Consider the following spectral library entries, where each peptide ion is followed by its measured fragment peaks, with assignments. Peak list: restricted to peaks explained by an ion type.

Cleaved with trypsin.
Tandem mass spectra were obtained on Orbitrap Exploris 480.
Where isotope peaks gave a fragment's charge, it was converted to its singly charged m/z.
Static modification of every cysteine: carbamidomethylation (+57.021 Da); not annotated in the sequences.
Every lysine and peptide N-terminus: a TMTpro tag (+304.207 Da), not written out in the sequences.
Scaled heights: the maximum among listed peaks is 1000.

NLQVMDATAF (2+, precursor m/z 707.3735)
(120.080, 167) [immonium F]
(145.097, 63) [int. AT-CO]
(166.086, 93) [y1]
(173.092, 92) [int. AT]
(237.123, 113) [y2]
(419.256, 228) [b1]
(532.340, 250) [b2]
(632.404, 71) [a3]
(660.399, 1000) [b3]
(759.466, 264) [b4]
(1005.540, 62) [b6]
Conf.: very high